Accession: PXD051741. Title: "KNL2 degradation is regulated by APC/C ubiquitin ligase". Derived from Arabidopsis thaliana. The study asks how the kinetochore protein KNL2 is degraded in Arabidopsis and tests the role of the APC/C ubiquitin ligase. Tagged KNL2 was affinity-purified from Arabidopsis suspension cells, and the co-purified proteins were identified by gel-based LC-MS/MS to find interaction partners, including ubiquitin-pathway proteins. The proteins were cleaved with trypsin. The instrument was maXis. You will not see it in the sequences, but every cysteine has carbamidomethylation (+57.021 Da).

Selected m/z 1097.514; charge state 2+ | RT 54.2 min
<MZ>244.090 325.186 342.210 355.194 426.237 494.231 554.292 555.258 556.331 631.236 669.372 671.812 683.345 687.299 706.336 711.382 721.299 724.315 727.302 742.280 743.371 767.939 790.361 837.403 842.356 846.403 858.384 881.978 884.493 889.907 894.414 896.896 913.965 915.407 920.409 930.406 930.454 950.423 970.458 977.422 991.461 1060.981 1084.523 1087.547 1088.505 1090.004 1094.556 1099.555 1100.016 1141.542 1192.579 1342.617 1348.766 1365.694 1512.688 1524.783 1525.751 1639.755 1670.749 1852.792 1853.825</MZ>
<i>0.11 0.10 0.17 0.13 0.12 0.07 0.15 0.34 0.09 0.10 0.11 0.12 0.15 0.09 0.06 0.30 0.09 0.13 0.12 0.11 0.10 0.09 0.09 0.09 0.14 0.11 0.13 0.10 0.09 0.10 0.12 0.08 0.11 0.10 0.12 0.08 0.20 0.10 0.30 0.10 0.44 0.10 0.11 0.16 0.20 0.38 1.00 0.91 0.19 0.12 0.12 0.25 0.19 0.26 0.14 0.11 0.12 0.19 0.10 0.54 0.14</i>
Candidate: NVKPDEYTYGLLMDTCFK (prob. 0.90)
Mods: only the fixed ones
Share of listed intensity explained: 20%
Bond coverage: 6 of 17
Observed mass: 2193.013 Da
Ions assigned:
| m/z | ion |
|---|---|
| 325.186 | b3-17 |
| 342.210 | b3 |
| 554.292 | b5 |
| 555.258 | y4 |
| 683.345 | b6 |
| 846.403 | b7 |
| 930.406 | b8-17 |
| 1084.523 | y9 |
| 1088.505 | parent-18^2+ |
| 1639.755 | b14 |
| 1852.792 | y15 |